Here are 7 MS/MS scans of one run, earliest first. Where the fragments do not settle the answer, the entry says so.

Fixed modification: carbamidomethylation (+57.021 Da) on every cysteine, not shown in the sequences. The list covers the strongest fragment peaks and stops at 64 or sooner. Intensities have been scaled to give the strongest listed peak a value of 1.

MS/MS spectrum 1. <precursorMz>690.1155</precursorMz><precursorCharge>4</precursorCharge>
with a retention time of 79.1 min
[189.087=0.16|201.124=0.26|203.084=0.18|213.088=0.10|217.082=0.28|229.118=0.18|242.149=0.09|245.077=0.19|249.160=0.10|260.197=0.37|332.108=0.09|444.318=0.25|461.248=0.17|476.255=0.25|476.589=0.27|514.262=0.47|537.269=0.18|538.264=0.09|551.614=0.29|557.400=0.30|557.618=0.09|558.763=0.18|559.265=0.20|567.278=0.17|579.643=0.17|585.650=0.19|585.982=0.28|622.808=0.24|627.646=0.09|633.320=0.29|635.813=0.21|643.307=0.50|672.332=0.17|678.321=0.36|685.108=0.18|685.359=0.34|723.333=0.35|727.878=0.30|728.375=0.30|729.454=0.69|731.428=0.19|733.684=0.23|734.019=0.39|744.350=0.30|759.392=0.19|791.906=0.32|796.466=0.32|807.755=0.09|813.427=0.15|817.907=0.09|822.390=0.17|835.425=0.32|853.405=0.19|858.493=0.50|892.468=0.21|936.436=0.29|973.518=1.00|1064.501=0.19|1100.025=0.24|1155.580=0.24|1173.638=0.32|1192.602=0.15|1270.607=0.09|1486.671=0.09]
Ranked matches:
1) IREDETKEDKPIQSLDEGDIALLK via the M+2 peak: 0.99
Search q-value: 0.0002 | Stretches of unproven order: I1-D4, K7-E8, P11-I12, G18-D19, A21-L22, L23-K24
Peak labels: [(973.518, "y9"), (729.454, "y7"), (643.307, "b5"), (858.493, "y8"), (514.262, "b4"), (734.019, "b19+++ iso1"), (260.197, "y2"), (685.359, "prec-NH3++++"), (1173.638, "y11"), (791.906, "b13++"), (835.425, "b14++"), (728.375, "b12++ iso1"), (557.400, "y5"), (744.350, "b6"), (727.878, "b12++"), (633.320, "b16+++"), (217.082, "int. ED-CO"), (585.982, "y16+++ iso1"), (201.124, "int. SL"), (444.318, "y4"), (1100.025, "b19++"), (622.808, "b10++"), (733.684, "b19+++"), (559.265, "b9++ iso1"), (245.077, "int. ED"), (585.650, "y16+++"), (558.763, "b9++"), (685.108, "prec-H2O++++"), (229.118, "int. LD"), (242.149, "int. IQ")]

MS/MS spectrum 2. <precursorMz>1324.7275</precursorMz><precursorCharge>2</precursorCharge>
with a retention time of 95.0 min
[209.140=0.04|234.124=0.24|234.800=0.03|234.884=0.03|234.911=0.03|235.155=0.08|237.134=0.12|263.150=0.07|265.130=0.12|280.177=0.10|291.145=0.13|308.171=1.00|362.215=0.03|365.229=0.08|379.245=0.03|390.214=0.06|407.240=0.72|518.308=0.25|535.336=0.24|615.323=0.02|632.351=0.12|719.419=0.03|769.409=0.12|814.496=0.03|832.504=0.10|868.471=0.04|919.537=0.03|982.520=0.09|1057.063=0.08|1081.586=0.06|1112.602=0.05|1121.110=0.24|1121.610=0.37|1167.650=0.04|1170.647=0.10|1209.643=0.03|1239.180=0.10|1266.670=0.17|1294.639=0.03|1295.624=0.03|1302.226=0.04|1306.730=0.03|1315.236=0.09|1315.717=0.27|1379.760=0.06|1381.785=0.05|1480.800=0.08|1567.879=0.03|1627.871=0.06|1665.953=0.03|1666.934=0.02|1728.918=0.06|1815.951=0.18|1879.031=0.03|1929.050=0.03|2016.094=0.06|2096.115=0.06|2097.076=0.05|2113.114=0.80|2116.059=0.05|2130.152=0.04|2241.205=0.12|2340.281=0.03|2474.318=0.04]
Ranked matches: no reliable match

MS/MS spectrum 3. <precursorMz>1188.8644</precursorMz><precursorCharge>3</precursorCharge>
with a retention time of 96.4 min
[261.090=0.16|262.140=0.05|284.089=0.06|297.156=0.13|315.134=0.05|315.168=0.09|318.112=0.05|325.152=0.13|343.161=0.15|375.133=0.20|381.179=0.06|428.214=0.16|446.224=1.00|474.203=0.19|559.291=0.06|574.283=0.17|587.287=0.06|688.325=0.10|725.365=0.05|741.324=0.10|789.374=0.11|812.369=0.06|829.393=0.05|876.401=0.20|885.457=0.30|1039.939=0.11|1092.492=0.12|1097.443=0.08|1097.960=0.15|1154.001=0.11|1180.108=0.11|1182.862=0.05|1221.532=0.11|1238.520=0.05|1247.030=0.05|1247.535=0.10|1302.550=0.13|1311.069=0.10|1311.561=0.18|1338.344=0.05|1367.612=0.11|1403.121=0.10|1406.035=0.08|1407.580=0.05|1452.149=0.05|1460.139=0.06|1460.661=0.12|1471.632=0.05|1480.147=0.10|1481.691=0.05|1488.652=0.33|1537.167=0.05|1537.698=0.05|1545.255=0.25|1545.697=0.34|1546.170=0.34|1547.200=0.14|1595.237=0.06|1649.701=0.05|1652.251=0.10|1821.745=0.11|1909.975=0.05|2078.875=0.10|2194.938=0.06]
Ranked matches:
1) MEGGVLGNALQDAIDEKGDQNGEESESTNGAPSDK via the M+2 peak: 0.99
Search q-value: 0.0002 | Stretches of unproven order: M1-E2, D12-A13, E16-K17, G18-D19, Q20-N21, G22-E23, S25-E26, G30-A31, P32-S33, D34-K35
Peak labels: [(446.224, "y4"), (1488.652, "y29++"), (876.401, "y9"), (375.133, "b4"), (474.203, "b5"), (1311.561, "y25++ iso1"), (574.283, "y6"), (261.090, "b2"), (428.214, "y4-H2O"), (343.161, "int. EGGV"), (297.156, "int. EKG-H2O"), (1302.550, "y25-NH3++"), (1092.492, "y11"), (1367.612, "y26++"), (1821.745, "y18"), (789.374, "y8"), (1221.532, "y12"), (1039.939, "y20++"), (1154.001, "y22++"), (1247.535, "y24++ iso1"), (1480.147, "y29-NH3++"), (688.325, "y7"), (2078.875, "y20"), (741.324, "b8-NH3"), (1403.121, "y27++"), (1311.069, "y25++"), (315.168, "int. EKG"), (1097.443, "y21++"), (559.291, "a6"), (587.287, "b6"), (1460.139, "y28++"), (812.369, "b9-NH3"), (1649.701, "y16"), (1247.030, "y24++"), (1407.580, "y14"), (318.112, "b3"), (829.393, "b9"), (262.140, "y2"), (1238.520, "y24-NH3++")]

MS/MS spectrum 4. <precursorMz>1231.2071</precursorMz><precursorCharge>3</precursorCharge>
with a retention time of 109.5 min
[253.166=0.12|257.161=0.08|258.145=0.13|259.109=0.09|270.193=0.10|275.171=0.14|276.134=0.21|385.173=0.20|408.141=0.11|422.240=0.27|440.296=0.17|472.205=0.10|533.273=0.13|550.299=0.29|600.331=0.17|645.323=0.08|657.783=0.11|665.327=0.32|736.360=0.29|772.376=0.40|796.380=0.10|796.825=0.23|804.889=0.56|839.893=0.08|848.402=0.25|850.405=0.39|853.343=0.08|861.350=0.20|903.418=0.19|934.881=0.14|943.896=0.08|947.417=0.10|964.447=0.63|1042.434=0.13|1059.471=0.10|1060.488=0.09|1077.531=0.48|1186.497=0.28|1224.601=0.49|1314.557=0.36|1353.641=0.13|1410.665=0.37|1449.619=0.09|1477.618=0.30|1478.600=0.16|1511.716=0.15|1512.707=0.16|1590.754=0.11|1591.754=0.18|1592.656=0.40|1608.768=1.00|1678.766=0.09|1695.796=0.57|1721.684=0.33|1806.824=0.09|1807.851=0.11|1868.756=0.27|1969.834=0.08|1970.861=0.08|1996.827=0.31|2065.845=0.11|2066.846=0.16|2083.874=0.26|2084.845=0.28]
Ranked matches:
1) LRGLCGDMN(-17.03)GEQYDEFQSPTGEFLNNADQFQK: 0.70
Peak labels: [(1608.768, "y14"), (964.447, "y8"), (1695.796, "y15"), (804.889, "y14++"), (1224.601, "y10"), (1077.531, "y9"), (1592.656, "b14"), (772.376, "b7"), (850.405, "y7"), (1410.665, "y12"), (1314.557, "b12"), (1721.684, "b15"), (665.327, "y5"), (1996.827, "b17"), (1477.618, "b13"), (736.360, "y6"), (550.299, "y4"), (1186.497, "b11"), (422.240, "y3"), (1868.756, "b16"), (848.402, "y15++"), (796.825, "b14++"), (276.134, "int. FQ"), (861.350, "b15++"), (385.173, "int. PTGE"), (903.418, "b8"), (1591.754, "y14-NH3"), (600.331, "b5"), (440.296, "b4"), (2066.846, "b18-H2O iso1"), (1511.716, "y13"), (934.881, "b16++"), (275.171, "y2"), (1353.641, "y11"), (533.273, "y4-NH3"), (258.145, "y2-NH3"), (1042.434, "b18++"), (253.166, "b2-NH3"), (2065.845, "b18-H2O"), (657.783, "b12++"), (408.141, "int. YDE"), (1590.754, "y14-H2O"), (947.417, "y8-NH3"), (270.193, "b2"), (796.380, "y14-NH3++"), (1449.619, "a13"), (1806.824, "y16-NH3"), (1678.766, "y15-NH3"), (257.161, "y2-H2O"), (645.323, "int. PTGEFL"), (839.893, "y15-NH3++")]

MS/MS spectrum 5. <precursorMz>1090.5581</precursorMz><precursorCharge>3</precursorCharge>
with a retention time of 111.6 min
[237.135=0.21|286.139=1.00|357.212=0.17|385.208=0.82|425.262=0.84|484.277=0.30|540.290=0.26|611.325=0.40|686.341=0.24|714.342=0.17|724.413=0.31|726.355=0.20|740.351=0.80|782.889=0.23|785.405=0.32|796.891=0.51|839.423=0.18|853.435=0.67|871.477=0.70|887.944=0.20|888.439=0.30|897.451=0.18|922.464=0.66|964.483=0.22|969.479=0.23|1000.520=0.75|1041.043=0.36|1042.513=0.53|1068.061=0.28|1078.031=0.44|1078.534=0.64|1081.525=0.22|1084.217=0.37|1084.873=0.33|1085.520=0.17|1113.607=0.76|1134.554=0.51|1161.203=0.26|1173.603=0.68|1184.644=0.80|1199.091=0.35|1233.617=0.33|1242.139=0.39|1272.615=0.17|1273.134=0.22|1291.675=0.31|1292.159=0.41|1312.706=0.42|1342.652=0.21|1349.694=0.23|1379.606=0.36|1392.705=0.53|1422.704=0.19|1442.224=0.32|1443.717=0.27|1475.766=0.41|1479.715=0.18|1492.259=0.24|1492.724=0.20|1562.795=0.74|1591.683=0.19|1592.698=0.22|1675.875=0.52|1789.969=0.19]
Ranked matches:
1) GVEVVSDVHPDHAHILSYQALEFLADLHR via the M+2 peak: 0.99
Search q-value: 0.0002 | Stretches of unproven order: G1-E3, S6-D7, P10-D11, H12-A13, L27-R29
Peak labels: [(286.139, "b3"), (425.262, "y3"), (385.208, "b4"), (740.351, "b14++"), (1184.644, "y10"), (1113.607, "y9"), (1000.520, "y8"), (1562.795, "y13"), (871.477, "y7"), (1173.603, "y20++"), (853.435, "b16++"), (922.464, "b9"), (1078.534, "b20++ iso1"), (1042.513, "b19++"), (1392.705, "y24++"), (1675.875, "y14"), (1134.554, "b11"), (796.891, "b15++"), (1078.031, "b20++"), (1312.706, "y11"), (1475.766, "y12"), (611.325, "y5"), (1242.139, "y21++"), (1084.217, "prec-NH3+++"), (1199.091, "b22++"), (1233.617, "y21-NH3++"), (1442.224, "y25++"), (785.405, "b8"), (724.413, "y6"), (1291.675, "y22++"), (888.439, "b17-H2O++ iso1"), (484.277, "b5"), (540.290, "y4"), (686.341, "b7"), (969.479, "b18-H2O++"), (237.135, "int. VH"), (1342.652, "b13"), (887.944, "b17-H2O++"), (1479.715, "b14"), (1272.615, "b23++"), (357.212, "a4")]

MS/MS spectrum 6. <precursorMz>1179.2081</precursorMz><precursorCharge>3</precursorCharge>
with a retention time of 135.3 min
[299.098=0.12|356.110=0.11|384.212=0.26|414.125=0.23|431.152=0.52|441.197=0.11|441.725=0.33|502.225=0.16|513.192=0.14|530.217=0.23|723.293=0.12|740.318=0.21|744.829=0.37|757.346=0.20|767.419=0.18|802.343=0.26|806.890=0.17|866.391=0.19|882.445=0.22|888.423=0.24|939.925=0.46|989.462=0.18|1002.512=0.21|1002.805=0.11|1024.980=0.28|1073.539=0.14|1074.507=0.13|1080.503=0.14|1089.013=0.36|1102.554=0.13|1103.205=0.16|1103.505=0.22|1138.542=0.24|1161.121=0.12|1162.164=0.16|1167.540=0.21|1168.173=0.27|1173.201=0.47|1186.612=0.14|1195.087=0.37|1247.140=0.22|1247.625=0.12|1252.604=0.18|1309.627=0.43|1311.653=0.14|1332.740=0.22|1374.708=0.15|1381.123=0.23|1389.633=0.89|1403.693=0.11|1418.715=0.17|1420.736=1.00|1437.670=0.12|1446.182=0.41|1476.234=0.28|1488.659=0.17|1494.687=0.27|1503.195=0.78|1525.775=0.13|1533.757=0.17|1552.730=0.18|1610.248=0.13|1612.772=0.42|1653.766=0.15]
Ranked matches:
1) NNSDVNLCNDLVQAVFKDLCMSDDRVSSYR via the M+1 peak: 0.99
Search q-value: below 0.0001 | Stretches of unproven order: L19-D23, R25-R30
Peak labels: [(1389.633, "y23++"), (1503.195, "y25++"), (431.152, "b4"), (1173.201, "prec-NH3+++"), (939.925, "y15++"), (1309.627, "y22++"), (1446.182, "y24++"), (744.829, "y12++"), (1195.087, "y20++"), (1089.013, "y18++"), (441.725, "y7++"), (1024.980, "y17++"), (1494.687, "y25-NH3++"), (384.212, "y6++"), (802.343, "y13++"), (1138.542, "y19++"), (530.217, "b5"), (1381.123, "y23-NH3++"), (414.125, "b4-NH3"), (882.445, "y7"), (740.318, "b7-NH3"), (757.346, "b7"), (866.391, "y14++"), (767.419, "y6"), (989.462, "y16++"), (1552.730, "y26++"), (1252.604, "y21++"), (1488.659, "y12"), (502.225, "a5"), (1653.766, "y28++"), (513.192, "b5-NH3"), (1610.248, "y27++"), (1437.670, "y24-NH3++"), (299.098, "b3-NH3")]

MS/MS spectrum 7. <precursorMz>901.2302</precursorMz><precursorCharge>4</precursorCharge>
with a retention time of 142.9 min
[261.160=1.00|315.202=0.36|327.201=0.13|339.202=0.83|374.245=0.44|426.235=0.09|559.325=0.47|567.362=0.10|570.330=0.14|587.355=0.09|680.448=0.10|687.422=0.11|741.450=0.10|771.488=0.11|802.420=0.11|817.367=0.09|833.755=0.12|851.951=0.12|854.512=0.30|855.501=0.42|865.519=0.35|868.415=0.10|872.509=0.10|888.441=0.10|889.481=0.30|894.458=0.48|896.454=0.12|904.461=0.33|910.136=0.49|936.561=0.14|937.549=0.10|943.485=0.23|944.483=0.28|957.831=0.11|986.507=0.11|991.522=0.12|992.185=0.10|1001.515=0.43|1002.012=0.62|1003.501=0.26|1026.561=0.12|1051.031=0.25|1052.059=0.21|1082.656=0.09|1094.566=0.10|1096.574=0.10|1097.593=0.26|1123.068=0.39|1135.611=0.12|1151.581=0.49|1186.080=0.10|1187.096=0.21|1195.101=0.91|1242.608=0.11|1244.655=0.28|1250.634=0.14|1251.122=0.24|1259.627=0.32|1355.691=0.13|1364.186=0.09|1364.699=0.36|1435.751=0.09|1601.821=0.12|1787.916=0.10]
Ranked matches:
1) IFLVNLATPLQSGGSVDVSVEEVFAHAMKPFPAK via the M+3 peak: 0.85
2) IFLVNLATPLQ(+0.98)SGGSVDVSVEEVFAHAMKPFPAK via the M+2 peak: 0.15
Deamidation and a 13C precursor both add about 1 Da.
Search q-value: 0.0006 | Stretches of unproven order: I1-F2, V4-N5, L6-A7, P9-L10, D17-V18, S19-V20, E21-V23, A27-M28, P30-F31, P32-K34
Peak labels for the first candidate: [(261.160, "b2"), (1195.101, "y23++"), (339.202, "int. PLQ"), (1002.012, "y18++ iso1"), (1151.581, "y22++"), (894.458, "y16++"), (559.325, "y5"), (374.245, "b3"), (1001.515, "y18++"), (855.501, "b8-NH3"), (1123.068, "y21++"), (1364.699, "y26++ iso1"), (315.202, "y3"), (889.481, "y8"), (854.512, "b8-H2O"), (1244.655, "y11"), (1097.593, "y10"), (1051.031, "y19++"), (943.485, "y27+++"), (570.330, "b5-NH3"), (1250.634, "y24-NH3++"), (327.201, "int. LVN"), (1355.691, "b26++"), (1601.821, "y14"), (1026.561, "y9"), (687.422, "y6"), (771.488, "b7"), (1094.566, "y20++"), (1787.916, "y16"), (872.509, "b8"), (1186.080, "y23-H2O++"), (1082.656, "b10"), (587.355, "b5"), (426.235, "int. PLQS"), (1364.186, "y26++")]

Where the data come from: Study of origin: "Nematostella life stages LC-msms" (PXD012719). Source organism: Nematostella vectensis. Enzymatic digestion was performed using trypsin. Instrument used: Q Exactive. Fragmentation used: HCD.